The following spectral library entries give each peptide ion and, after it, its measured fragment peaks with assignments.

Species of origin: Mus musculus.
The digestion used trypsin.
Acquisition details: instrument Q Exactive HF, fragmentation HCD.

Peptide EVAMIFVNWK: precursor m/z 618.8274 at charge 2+
[101.071, 0.104]|[102.055, 0.197] (a1)|[104.053, 0.155] (immonium M)|[110.072, 0.276]|[120.081, 0.469] (immonium F)
[127.087, 0.055]|[129.102, 0.466] (y1-H2O)|[130.065, 0.034]|[130.087, 0.292] (y1-NH3)|[136.076, 0.219]
[143.118, 0.040]|[147.113, 0.426] (y1)|[155.081, 0.027]|[156.101, 0.025]|[157.097, 0.035]
[159.091, 0.226] (immonium W)|[169.134, 0.057]|[173.129, 0.058]|[175.090, 0.136] (internal-AM-CO)|[183.113, 0.245]
[183.150, 0.123]|[185.091, 0.027]|[185.129, 0.034]|[185.165, 0.202]|[187.088, 0.031]
[187.107, 0.036]|[187.144, 0.196]|[197.129, 0.026]|[199.108, 0.031]|[199.181, 0.271]
[201.090, 0.027]|[201.123, 1.000] (a2)|[203.085, 0.106] (internal-AM)|[211.108, 0.107] (b2-H2O)|[211.145, 0.033]
[213.088, 0.102]|[213.160, 0.058]|[215.139, 0.096]|[217.137, 0.047] (internal-MI-CO)|[219.150, 0.039]
[227.103, 0.033]|[227.175, 0.168]|[229.118, 0.409] (b2)|[243.135, 0.027]|[244.166, 0.039]
[245.131, 0.054] (internal-MI)|[254.150, 0.049]|[260.196, 0.039]|[261.161, 0.049] (internal-IF)|[273.134, 0.041]
[276.157, 0.029]|[282.144, 0.247] (b3-H2O)|[294.144, 0.025]|[296.160, 0.025]|[300.155, 0.306] (b3)
[301.126, 0.029]|[301.927, 0.055]|[316.167, 0.051] (y2-NH3)|[333.192, 0.197] (y2)|[337.187, 0.337]
[361.188, 0.093] (internal-FVN)|[392.203, 0.033] (internal-MIF)|[413.186, 0.120] (b4-H2O)|[430.210, 0.104] (y3-NH3)|[431.201, 0.041] (b4)
[447.235, 0.292] (y3)|[463.298, 0.047]|[491.766, 0.030]|[526.269, 0.035] (b5-H2O)|[529.275, 0.106] (y4-NH3)
[546.304, 0.232] (y4)|[561.302, 0.029]|[595.041, 0.041]|[645.358, 0.028]|[652.826, 0.108]
[677.378, 0.033]|[685.373, 0.039]|[688.366, 0.194]|[693.372, 0.670] (y5)|[697.373, 0.042]
[701.366, 0.039]|[741.926, 0.039]|[745.392, 0.033]|[754.099, 0.033]|[758.892, 0.038]
[766.391, 0.027]|[773.524, 0.030]|[806.457, 0.548] (y6)|[810.939, 0.042]|[812.398, 0.037]
[845.901, 0.089]|[862.461, 0.034]|[891.444, 0.036]|[902.450, 0.156]|[937.501, 0.191] (y7)
[958.988, 0.057]|[987.499, 0.037]|[991.516, 0.039] (y8-NH3)|[1008.534, 0.398] (y8)|[1138.514, 0.036]
Estimated confidence: 99%

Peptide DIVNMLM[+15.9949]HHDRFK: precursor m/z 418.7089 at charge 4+
[101.071, 0.048]|[104.053, 0.060] (immonium M)|[110.072, 0.117] (immonium H)|[120.081, 0.736] (immonium F)|[129.102, 0.261] (y1-H2O)
[130.086, 0.108] (y1-NH3)|[131.118, 0.064]|[136.076, 0.042]|[141.102, 0.083]|[143.118, 0.603]
[145.061, 0.080]|[147.113, 0.246] (y1)|[156.102, 0.103]|[159.113, 0.022]|[169.097, 0.059]
[170.093, 0.043]|[171.113, 0.422]|[173.056, 0.085]|[173.129, 0.043]|[177.102, 0.085]
[183.113, 0.076]|[197.091, 0.022]|[197.128, 0.070]|[199.107, 0.224]|[201.123, 1.000] (a2)
[213.160, 0.079]|[214.119, 0.098]|[214.694, 0.042]|[218.096, 0.048]|[219.149, 0.082]
[221.128, 0.621]|[229.118, 0.124] (b2)|[233.165, 0.078]|[234.145, 0.144]|[242.150, 0.063]
[246.090, 0.045]|[247.144, 0.037]|[249.124, 0.139]|[261.157, 0.142]|[262.138, 0.045]
[274.119, 0.069]|[292.130, 0.038]|[318.182, 0.023]|[320.124, 0.078]|[332.705, 0.038]
[347.230, 0.049]|[362.542, 0.245]|[374.243, 0.092]|[375.243, 0.104]|[375.705, 0.021]
[376.201, 0.030]|[384.709, 0.060]|[385.212, 0.075]|[409.208, 0.041]|[423.527, 0.022]
[435.254, 0.049]|[441.253, 0.023]|[441.754, 0.056]|[444.259, 0.731]|[450.282, 0.061] (y3)
[461.736, 0.056] (y7-CH4SO^2)|[473.311, 0.073]|[474.311, 0.133]|[490.250, 0.023]|[493.736, 0.077] (y7^2)
[494.786, 0.182]|[495.282, 0.047]|[499.775, 0.070]|[515.283, 0.051]|[517.335, 0.247]
[518.274, 0.040] (y8-CH4SO^2)|[518.347, 0.024]|[518.781, 0.058]|[543.311, 0.101]|[550.278, 0.118] (y8^2)
[565.307, 0.076] (y4)|[583.799, 0.113] (y9-CH4SO^2)|[586.397, 0.093]|[587.394, 0.260]|[595.289, 0.145]
[615.799, 0.117] (y9^2)|[632.306, 0.089]|[640.821, 0.135] (y10-CH4SO^2)|[664.290, 0.070]|[664.418, 0.087]
[664.807, 0.047]|[665.406, 0.042]|[672.819, 0.207] (y10^2)|[689.414, 0.042]|[702.367, 0.114] (y5)
[706.319, 0.091]|[721.429, 0.077]|[723.350, 0.042]|[735.462, 0.046]|[759.417, 0.053]
[790.461, 0.085]|[839.426, 0.087] (y6)|[887.510, 0.468]|[922.464, 0.023] (y7-CH4SO)|[988.562, 0.038]
Estimated confidence: 99%

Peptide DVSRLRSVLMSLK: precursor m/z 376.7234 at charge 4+
[103.022, 1.000]|[104.054, 0.346] (immonium M)|[110.469, 0.062]|[117.276, 0.065]|[118.999, 0.242]
[120.081, 0.132]|[121.033, 0.390]|[129.102, 0.542] (y1-H2O)|[130.086, 0.609] (y1-NH3)|[134.993, 0.916]
[142.087, 0.075]|[143.897, 0.071]|[147.113, 0.796] (y1)|[153.004, 0.302]|[165.108, 0.056]
[173.129, 0.245]|[187.026, 0.241]|[187.108, 0.460] (a2)|[205.036, 0.555]|[209.911, 0.058]
[214.000, 0.193]|[214.024, 0.178]|[215.102, 0.088] (b2)|[223.046, 0.068]|[237.007, 0.139]
[260.199, 0.115] (y2)|[301.928, 0.071]|[336.220, 0.122]|[347.229, 0.533] (y3)|[393.732, 0.068]
[407.731, 0.569] (b7^2)|[430.596, 0.248] (y11^3)|[443.269, 0.572]|[456.776, 0.110]|[457.267, 0.812] (b8^2)
[478.272, 0.254] (y4)|[483.807, 0.065]|[499.807, 0.569]|[513.807, 0.772] (b9^2)|[515.798, 0.138]
[1030.720, 0.081]
Estimated confidence: 99%